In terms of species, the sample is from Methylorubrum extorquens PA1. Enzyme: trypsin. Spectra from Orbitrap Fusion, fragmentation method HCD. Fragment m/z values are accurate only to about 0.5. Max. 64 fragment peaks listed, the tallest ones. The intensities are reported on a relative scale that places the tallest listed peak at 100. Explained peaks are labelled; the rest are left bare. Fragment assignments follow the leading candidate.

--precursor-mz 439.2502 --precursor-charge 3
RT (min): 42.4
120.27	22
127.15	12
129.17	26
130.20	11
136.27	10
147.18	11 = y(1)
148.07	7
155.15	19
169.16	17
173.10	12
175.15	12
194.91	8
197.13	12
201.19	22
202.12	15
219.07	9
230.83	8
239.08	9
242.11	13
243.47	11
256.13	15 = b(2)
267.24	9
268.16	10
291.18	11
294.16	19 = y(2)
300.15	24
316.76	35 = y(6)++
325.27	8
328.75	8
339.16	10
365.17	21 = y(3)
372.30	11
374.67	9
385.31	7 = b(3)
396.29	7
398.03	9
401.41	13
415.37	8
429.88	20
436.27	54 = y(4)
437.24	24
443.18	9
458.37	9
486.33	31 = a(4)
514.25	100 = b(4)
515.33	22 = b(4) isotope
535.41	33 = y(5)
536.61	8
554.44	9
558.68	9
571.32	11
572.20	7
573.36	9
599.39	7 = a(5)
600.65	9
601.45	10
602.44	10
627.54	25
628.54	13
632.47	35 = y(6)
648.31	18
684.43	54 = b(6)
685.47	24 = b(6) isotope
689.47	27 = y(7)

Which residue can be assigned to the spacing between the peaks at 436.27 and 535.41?
Difference 99.14, in line with valine (V) (residue mass 99.07).

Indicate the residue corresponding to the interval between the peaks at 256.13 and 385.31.
The residue matching the gap of 129.18 is glutamate (E), residue mass 129.04.

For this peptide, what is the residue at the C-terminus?
It is lysine (K).

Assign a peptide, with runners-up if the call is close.
VREEIGPVAAFK
Probability correct: 0.99

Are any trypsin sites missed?
1; cleavage was missed after R2.

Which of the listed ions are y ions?
y1, y2, y3, y4, y5, y6 and y7.

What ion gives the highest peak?
The identity of the m/z 514.25 peak is b(4): the first 4 residues (VREE), charge 1+.

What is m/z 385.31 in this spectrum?
The m/z 385.31 peak is b(3), meaning the first 3 residues (VRE), charge 1+.